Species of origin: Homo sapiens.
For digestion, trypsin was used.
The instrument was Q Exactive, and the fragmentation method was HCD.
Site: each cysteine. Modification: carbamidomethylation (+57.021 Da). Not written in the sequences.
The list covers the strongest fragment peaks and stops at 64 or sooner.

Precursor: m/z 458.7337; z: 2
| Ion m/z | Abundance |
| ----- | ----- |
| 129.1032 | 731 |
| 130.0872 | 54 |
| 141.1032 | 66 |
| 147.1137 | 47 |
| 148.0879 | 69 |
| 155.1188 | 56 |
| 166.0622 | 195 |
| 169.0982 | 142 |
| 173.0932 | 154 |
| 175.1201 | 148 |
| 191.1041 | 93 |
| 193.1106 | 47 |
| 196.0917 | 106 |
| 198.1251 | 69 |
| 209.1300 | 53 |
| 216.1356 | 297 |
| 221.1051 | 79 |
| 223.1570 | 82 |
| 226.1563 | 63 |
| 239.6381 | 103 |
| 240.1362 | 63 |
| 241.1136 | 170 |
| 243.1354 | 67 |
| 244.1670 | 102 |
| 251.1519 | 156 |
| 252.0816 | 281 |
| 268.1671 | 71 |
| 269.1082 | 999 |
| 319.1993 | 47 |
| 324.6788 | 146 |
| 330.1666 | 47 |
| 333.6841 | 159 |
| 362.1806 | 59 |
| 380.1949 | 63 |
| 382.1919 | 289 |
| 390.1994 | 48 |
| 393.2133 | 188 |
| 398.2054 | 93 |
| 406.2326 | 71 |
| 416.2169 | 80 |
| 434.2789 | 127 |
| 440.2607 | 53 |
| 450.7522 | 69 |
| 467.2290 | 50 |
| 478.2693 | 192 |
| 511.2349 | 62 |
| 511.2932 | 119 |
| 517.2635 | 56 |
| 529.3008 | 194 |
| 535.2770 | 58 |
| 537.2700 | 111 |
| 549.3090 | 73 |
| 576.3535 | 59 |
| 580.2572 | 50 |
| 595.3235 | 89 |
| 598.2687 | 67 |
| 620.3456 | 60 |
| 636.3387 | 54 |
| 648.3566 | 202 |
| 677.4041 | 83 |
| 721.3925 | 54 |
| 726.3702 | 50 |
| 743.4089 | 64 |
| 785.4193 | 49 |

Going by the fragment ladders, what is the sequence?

Precursor record: m/z 458.7337 | charge 2+ | neutral mass 915.453 Da.

In the y series, reading runs from the C-terminus and begins at water plus a proton (19.018):
y2 191.1041: +172.0863 = possibly A + T
y3 319.1993: +128.0952 = K
y4 406.2326: +87.0333 = S
y5 535.2770: +129.0444 = E
y6 648.3566: +113.0796 = L/I
y7 785.4193: +137.0627 = H
Step from the last y ion to MH+: 131.04 = M

b ladder (N-terminus first), start = proton (1.007):
b2 269.1082: +268.1009 = possibly H + M
b3 382.1919: +113.0837 = L/I
b4 511.2349: +129.0430 = E
b5 598.2687: +87.0338 = S
b6 726.3702: +128.1015 = K
From: last b ion; to: whole peptide (MH+ - H2O); difference: 172.08 = possibly A + T

So far the sequence reads MHLESK<gap 172.0863>, with masses in place of the unread parts. L = Leu or Ile.

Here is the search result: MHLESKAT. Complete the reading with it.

172.0863 = AT (calculated 172.085)
Total: 915.448 Da calculated, 915.453 Da from the precursor.

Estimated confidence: 99%
Annotation: {"191.1041": "y2", "319.1993": "y3", "406.2326": "y4", "535.2770": "y5", "648.3566": "y6", "324.6788": "y6^2+", "785.4193": "y7", "393.2133": "y7^2+", "269.1082": "b2", "382.1919": "b3", "511.2349": "b4", "598.2687": "b5", "726.3702": "b6", "173.0932": "y2-H2O", "517.2635": "y5-H2O", "580.2572": "b5-H2O", "390.1994": "b7-H2O^2+", "241.1136": "a2", "330.1666": "internal LES", "380.1949": "internal HLE", "416.2169": "internal ESKA", "467.2290": "internal HLES"}